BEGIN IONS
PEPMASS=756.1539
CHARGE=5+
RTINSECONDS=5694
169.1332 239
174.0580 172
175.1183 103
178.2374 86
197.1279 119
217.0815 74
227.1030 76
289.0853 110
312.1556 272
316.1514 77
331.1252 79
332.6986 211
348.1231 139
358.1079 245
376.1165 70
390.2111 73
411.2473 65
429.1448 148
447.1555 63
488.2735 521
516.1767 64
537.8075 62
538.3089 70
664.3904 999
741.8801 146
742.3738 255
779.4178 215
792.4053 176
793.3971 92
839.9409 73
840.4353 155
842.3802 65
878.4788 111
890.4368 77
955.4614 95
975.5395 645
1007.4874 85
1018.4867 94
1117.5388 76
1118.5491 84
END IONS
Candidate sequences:
- (+42.01)-MDSASQDINLNS(+79.97)PNKGVLSDFMTDVPVDPGVVHR (prob. 0.55)
- (+42.01)-MDSASQDINLNSPNKGVLS(+79.97)DFMTDVPVDPGVVHR (prob. 0.15)
- (+42.01)-MDSASQDINLNSPNKGVLSDFMT(+79.97)DVPVDPGVVHR (prob. 0.10)
- (+42.01)-MDSAS(+79.97)QDINLNSPNKGVLSDFMTDVPVDPGVVHR (prob. 0.05)
The peaks do not settle the modification site.
Measured neutral mass: 3775.733 Da
Peak identities, assuming the first: [(175.12, "y1"), (411.25, "y3"), (664.39, "y6"), (332.70, "y6^2+"), (779.42, "y7"), (390.21, "y7^2+"), (878.48, "y8"), (975.54, "y9"), (488.27, "y9^2+"), (537.81, "y10^2+"), (174.06, "b1"), (289.09, "b2"), (376.12, "b3"), (447.16, "b4"), (358.11, "b3-H2O"), (429.14, "b4-H2O"), (516.18, "b5-H2O"), (348.12, "a3"), (169.13, "int VP-CO"), (197.13, "int VP"), (217.08, "int TD"), (312.16, "int DVP"), (316.15, "int LSD"), (331.13, "int SQD"), (538.31, "y10^2+ isotope")]

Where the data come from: Source organism: Mus musculus. The sample: strain: C57; material: sensorimotor cortex homogenate; treatment: alpha-synuclein preformed fibrils; time: 3 months post-injection; extract: phosphopeptide enrichment (PolyMAC). The enzyme used for digestion was trypsin. Mass spectrometer Orbitrap Fusion Lumos, fragmentation HCD.